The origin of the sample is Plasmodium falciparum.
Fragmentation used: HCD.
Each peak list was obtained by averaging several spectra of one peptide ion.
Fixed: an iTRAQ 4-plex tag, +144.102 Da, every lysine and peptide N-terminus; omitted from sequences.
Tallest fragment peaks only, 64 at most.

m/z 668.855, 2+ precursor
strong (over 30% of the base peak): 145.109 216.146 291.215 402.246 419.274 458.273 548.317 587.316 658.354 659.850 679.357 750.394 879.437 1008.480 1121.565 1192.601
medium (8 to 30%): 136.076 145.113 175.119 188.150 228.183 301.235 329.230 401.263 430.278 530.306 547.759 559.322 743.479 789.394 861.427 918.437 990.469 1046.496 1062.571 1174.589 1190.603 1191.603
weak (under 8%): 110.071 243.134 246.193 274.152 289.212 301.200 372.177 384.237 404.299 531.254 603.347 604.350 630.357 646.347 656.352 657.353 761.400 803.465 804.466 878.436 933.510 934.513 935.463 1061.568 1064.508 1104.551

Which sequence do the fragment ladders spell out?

Precursor at m/z 668.855 and 2+, hence neutral mass 1335.695 Da.

Here is the y series, read from the C-terminus and starting from water plus a proton (19.018):
y1 291.215: +272.197 = K(+144.10)
y2 419.274: +128.059 = Q
y3 548.317: +129.043 = E
y4 679.357: +131.040 = M
y5 750.394: +71.037 = A
y6 879.437: +129.043 = E
y7 1008.480: +129.043 = E
y8 1121.565: +113.085 = L/I
From the last y ion to the whole peptide (MH+): 215.14 = A with the terminal +144.10

The b ladder begins at 1.007 (a proton) and is read from the N-terminus:
b1 216.146: +215.139 = A with the terminal +144.10
b2 329.230: +113.084 = L/I
b3 458.273: +129.043 = E
b4 587.316: +129.043 = E
b5 658.354: +71.038 = A
b6 789.394: +131.040 = M
b7 918.437: +129.043 = E
b8 1046.496: +128.059 = Q
What remains between the final b ion and the whole peptide (MH+, less water)? 272.20 = K(+144.10)

Peptide match ALEEAMEQK; calc. mass 1335.695 Da. Telling L from I takes more than these masses.

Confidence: secure, 99%
Identified fragments: 145.109 whole tag, 188.150 a1, 216.146 b1, 243.134 int LE, 291.215 y1, 301.235 a2, 329.230 b2, 372.177 int LEE, 401.263 y2-H2O, 402.246 y2-NH3, 419.274 y2, 430.278 a3, 458.273 b3, 530.306 y3-H2O, 548.317 y3, 559.322 a4, 587.316 b4, 630.357 a5, 658.354 b5, 659.850 precursor-H2O++, 679.357 y4, 750.394 y5, 761.400 a6, 789.394 b6, 861.427 y6-H2O, 879.437 y6, 918.437 b7, 990.469 y7-H2O, 1008.480 y7, 1046.496 b8, 1121.565 y8